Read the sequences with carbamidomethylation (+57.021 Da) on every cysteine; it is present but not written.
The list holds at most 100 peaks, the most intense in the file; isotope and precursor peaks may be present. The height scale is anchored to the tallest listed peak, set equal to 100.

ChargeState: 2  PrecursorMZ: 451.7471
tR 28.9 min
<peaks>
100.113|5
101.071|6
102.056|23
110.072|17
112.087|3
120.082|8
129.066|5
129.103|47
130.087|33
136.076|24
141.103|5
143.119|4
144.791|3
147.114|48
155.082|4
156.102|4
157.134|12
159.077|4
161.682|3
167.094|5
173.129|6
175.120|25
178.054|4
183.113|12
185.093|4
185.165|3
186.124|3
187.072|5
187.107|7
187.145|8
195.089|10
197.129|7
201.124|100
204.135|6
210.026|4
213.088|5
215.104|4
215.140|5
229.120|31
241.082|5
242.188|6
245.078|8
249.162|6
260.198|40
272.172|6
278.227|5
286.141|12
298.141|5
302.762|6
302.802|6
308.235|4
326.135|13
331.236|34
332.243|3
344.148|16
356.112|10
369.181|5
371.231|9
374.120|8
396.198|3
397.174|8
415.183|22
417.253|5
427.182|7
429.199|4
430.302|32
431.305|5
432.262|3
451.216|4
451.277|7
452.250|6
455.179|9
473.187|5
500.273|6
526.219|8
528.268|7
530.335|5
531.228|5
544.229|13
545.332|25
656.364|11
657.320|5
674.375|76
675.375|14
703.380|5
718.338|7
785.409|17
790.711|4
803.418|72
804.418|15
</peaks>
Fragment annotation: 102.056: Imm-E; 129.103: y1-18; 130.087: y1-17; 147.114: y1; 187.107: internal-DV-28; 201.124: a2; 215.104: internal-DV; 229.120: b2; 242.188: y2-18; 245.078: internal-ED; 260.198: y2; 286.141: internal-DVA; 326.135: internal-EDV-18; 331.236: y3; 344.148: internal-EDV; 356.112: internal-EED-18; 374.120: internal-EED; 415.183: internal-EDVA; 430.302: y4; 431.305: y4 isotope; 455.179: b4-18; 473.187: b4; 545.332: y5; 656.364: y6-18; 674.375: y6; 675.375: y6 isotope; 785.409: y7-18; 803.418: y7; 804.418: y7 isotope
Suggested sequence: VEEDVALK (99%)
Mods: none
Calculated mass: 901.4757 Da
Precursor mass error: +4.4 ppm
Cleavages seen: 7 of 7
Protein match: Serine/threonine-protein phosphatase (Ppp3cc, E2CWF0)
Taxon: Rattus norvegicus
Observed mass: 901.480 Da
Residues whose order the peaks leave open: none

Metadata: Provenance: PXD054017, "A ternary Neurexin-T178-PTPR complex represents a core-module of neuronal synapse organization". Species listed for the study: Mus musculus and Rattus norvegicus. Protein digestion was performed with trypsin. The spectra were recorded with HCD fragmentation.